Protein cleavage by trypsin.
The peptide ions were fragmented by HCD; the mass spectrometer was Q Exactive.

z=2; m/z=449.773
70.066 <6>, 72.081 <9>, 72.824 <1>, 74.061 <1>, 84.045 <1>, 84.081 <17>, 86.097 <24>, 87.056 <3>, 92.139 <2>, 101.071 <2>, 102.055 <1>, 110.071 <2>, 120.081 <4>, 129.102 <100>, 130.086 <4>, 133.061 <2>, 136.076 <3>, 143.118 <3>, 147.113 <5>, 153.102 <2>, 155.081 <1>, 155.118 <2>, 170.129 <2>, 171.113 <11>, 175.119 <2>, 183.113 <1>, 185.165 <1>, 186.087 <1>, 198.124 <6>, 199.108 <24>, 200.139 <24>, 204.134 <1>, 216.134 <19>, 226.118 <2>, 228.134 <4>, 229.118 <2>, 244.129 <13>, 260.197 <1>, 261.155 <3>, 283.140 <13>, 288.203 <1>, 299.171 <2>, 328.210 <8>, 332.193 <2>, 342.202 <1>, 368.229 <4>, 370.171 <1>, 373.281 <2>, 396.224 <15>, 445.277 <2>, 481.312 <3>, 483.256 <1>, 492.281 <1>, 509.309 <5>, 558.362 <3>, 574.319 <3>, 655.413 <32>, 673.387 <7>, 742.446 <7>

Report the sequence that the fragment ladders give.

The precursor is at m/z 449.773, its charge is 2+, and its neutral mass is 897.531 Da.

y ladder, starting at 19.018 for water plus a proton, read from the C-terminus:
y1 147.113: +128.095 = K
y2 260.197: +113.084 = L/I
y3 373.281: +113.084 = L/I
y5 558.362: +185.081 = possibly A + N, or G + Q (order not shown)
y6 655.413: +97.051 = P
y7 742.446: +87.033 = S
The whole peptide (MH+) lies 156.09 above the last y ion, matching V with the terminal +57.02

Together the steps give (+57.02)-VSP(185.081 Da)LLK, with each open stretch written as its mass. L is written for L/I.

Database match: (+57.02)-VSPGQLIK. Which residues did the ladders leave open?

185.081 = GQ (calculated 185.080)
Calculated mass 897.528 Da; observed 897.531 Da.

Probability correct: 85%
Peak identities:
  70.066 imm. P
  72.081 imm. V
  84.045 imm. Q-17
  84.081 imm. K-17
  86.097 imm. L/I
  101.071 imm. Q
  129.102 a_1
  130.086 y_1-17
  147.113 y_1
  155.081 int. PG
  186.087 int. GQ
  216.134 a_2
  226.118 b_2-18
  244.129 b_2
  260.197 y_2
  283.140 int. PGQ
  299.171 int. GQL
  328.210 y_6^2
  370.171 int. SPGQ
  373.281 y_3
  396.224 int. PGQL
  509.309 int. PGQLI
  558.362 y_5
  655.413 y_6
  742.446 y_7